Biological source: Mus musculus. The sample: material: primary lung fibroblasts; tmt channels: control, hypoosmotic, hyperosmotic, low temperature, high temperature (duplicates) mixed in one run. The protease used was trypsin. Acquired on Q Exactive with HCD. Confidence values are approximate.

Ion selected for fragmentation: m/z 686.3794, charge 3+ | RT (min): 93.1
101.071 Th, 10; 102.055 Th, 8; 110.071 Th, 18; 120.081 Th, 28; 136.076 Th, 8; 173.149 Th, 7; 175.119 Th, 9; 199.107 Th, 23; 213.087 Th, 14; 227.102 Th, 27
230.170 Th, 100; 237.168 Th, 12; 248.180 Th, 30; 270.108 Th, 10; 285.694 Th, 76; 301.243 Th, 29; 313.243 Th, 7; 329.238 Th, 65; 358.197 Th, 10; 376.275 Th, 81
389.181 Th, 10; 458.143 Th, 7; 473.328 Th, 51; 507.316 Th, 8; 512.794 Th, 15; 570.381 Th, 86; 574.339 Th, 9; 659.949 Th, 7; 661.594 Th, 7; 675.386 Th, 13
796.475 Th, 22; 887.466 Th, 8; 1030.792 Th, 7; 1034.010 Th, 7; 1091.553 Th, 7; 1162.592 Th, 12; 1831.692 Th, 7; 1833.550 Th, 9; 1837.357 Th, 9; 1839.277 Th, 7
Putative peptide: TDK(tmt)TPDGFAVPEPPK(tmt)
Probability: 0.99
PTMs: a TMT 6/10/11-plex tag on K3 and a TMT 6/10/11-plex tag on K15
Elemental formula: C88[13C]8H151N19[15N]2O28
Monoisotopic mass: 2056.1247 Da
Backbone bonds with an ion: 9 of 14
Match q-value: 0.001
Precursor neutral mass: 2056.116 Da
Annotated peaks:
101.071 Th, 10 ?; 102.055 Th, 8 immonium E; 110.071 Th, 18 ?; 120.081 Th, 28 immonium F; 136.076 Th, 8 ?; 173.149 Th, 7 ?; 175.119 Th, 9 ?; 199.107 Th, 23 int(TP); 213.087 Th, 14 int(PD); 227.102 Th, 27 int(PE)
230.170 Th, 100 tag ion; 237.168 Th, 12 y2^2; 248.180 Th, 30 ?; 270.108 Th, 10 int(PDG); 285.694 Th, 76 y3^2; 301.243 Th, 29 ?; 313.243 Th, 7 ?; 329.238 Th, 65 ?; 358.197 Th, 10 ?; 376.275 Th, 81 y1
389.181 Th, 10 ?; 458.143 Th, 7 ?; 473.328 Th, 51 y2; 507.316 Th, 8 ?; 512.794 Th, 15 ?; 570.381 Th, 86 y3; 574.339 Th, 9 b3; 659.949 Th, 7 ?; 661.594 Th, 7 ?; 675.386 Th, 13 b4
796.475 Th, 22 y5; 887.466 Th, 8 b6; 1030.792 Th, 7 ?; 1034.010 Th, 7 ?; 1091.553 Th, 7 b8; 1162.592 Th, 12 b9; 1831.692 Th, 7 ?; 1833.550 Th, 9 ?; 1837.357 Th, 9 ?; 1839.277 Th, 7 ?